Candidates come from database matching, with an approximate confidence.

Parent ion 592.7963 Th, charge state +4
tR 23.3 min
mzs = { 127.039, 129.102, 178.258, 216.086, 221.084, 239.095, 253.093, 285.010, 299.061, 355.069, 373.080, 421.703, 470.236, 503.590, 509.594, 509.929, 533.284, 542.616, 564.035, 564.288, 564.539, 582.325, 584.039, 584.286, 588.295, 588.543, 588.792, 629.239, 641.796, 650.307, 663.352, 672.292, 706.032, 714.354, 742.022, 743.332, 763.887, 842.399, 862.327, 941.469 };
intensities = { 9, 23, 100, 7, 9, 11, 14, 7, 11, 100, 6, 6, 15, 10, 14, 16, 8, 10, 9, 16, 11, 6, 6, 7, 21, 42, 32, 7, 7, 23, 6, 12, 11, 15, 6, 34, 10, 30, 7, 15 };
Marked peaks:
588.54 → p-NH3(4+)
743.33 → y7
588.79 → p-NH3(4+)+i
842.40 → y8
129.10 → y1-H2O
650.31 → b10(2+)
588.30 → p-H2O(4+)
564.29 → y19(4+)+i
509.93 → b12(3+)+i
714.35 → b11(2+)
470.24 → y4
941.47 → y9
253.09 → b2
509.59 → b12(3+)
672.29 → y6
706.03 → y18(3+)
564.54 → y19(4+)+2i
542.62 → b13(3+)
763.89 → b12(2+)
564.04 → y19(4+)
641.80 → b10-NH3(2+)
421.70 → y8(2+)
Leading candidate: DHEKRDNYQIKVVASDHGEK
Estimated confidence: strong
Modifications: none
Mass error: -0.3 ppm
Share of listed intensity explained: 54%
Backbone bonds with an ion: 8 of 19
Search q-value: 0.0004
Source protein: Protocadherin Fat 1 (FAT1, Q14517)
Position in protein: 2876-2895
Order taken from the database: E3-I10, S15-D16, H17-K20

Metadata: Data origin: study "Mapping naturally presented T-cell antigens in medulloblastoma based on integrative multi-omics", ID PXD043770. Species of origin: Homo sapiens. The sample: material: brain tumor tissue; clinical group: medulloblastoma; extract: HLA class II immunoprecipitation (Tü39 and L243). Was there a digestion step? No, the peptides were measured without protease treatment. Data were collected with HCD fragmentation on Orbitrap Fusion Lumos.